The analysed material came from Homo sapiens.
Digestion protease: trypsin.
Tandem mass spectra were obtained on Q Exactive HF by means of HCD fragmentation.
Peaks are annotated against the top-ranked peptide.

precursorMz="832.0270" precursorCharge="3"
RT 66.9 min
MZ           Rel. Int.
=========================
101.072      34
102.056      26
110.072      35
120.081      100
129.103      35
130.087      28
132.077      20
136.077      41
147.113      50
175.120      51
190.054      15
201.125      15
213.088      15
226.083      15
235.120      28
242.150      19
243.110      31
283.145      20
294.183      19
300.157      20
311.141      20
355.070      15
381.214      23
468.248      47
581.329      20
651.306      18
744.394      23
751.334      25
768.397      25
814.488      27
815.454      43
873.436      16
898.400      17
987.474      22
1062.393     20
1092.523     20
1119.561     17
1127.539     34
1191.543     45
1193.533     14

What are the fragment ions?
147.113 (y1 +K); 294.183 (y2 +F); 381.214 (y3 +S); 468.248 (y4 +S); 581.329 (y5 +L); 744.394 (y6 +Y); 873.436 (y7 +E); 987.474 (y8 +N); 1191.543 (y10 +GM(ox)); 243.110 (b2 +NQ); 1062.393 (b9); 129.103 (y1-H2O); 130.087 (y1-NH3); 1127.539 (y10-CH4SO); 651.306 (y11-H2O++); 226.083 (b2-NH3); 201.125 (internal LS); 242.150 (internal LQ); 101.072 (immonium Q); 102.056 (immonium E); 120.081 (immonium F); 136.077 (immonium Y)

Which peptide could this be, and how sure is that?
NQDETEDTELQGM(ox)NEYLSSFK
Assignment confidence: 0.99

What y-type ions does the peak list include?
y1, y2, y3, y4, y5, y6, y7, y8 and y10.

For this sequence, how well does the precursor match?
Theoretical m/z = 832.0236, thus error = +4.1 ppm.

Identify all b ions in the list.
b2 and b9.